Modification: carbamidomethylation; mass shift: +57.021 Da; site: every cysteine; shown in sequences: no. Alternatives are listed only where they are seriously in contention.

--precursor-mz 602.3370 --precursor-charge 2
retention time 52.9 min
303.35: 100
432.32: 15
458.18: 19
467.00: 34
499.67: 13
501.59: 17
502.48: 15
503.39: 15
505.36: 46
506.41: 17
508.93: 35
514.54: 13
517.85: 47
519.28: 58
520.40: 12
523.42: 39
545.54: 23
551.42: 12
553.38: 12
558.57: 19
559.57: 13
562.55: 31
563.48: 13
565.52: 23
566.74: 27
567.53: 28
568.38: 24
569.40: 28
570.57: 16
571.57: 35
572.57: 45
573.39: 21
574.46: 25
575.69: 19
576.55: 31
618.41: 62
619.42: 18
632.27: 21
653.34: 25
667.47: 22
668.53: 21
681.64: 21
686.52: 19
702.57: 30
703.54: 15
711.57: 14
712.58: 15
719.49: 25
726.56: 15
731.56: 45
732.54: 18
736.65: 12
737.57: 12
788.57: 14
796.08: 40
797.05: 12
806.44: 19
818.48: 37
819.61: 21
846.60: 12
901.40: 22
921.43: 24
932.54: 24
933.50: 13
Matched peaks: y2 (303.35); y4 (505.36); y5 (618.41); y6 (731.56); y7 (818.48); y8 (932.54); y8++ (467.00); y9++ (523.42); b6-NH3 (569.40); y4 iso1 (506.41); y5 iso1 (619.42); y6 iso1 (732.54); y7 iso1 (819.61); y8 iso1 (933.50)
Proposed sequence: ASINSLLSDKR
ID confidence: near certain, 99%
PTMs: none | Molecular formula: C50H90N16O18 | Monoisotopic mass: 1202.6619 Da | Intensity explained: 32% | Backbone bonds with an ion: 7 of 10 | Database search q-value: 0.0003 | Protein match: Copper-transporting ATPase 1 (ATP7A, A0A3Q1ML70) | Location: 1479-1489 | Measured neutral mass: 1202.659 Da | Residues the ladder does not order: A1-S2, S8-D9, K10-R11

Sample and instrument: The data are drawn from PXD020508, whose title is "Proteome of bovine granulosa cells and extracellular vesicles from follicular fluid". Source species: Bos taurus. Experimental condition: material: follicular fluid extracellular vesicles; setting: small antral follicles 3-6 mm; extract: SDS-PAGE 10 bands, in-gel trypsin digest. The proteins had been digested by trypsin. Data were collected on LTQ Orbitrap Velos. Expect fragment mass errors of up to 0.5 m/z.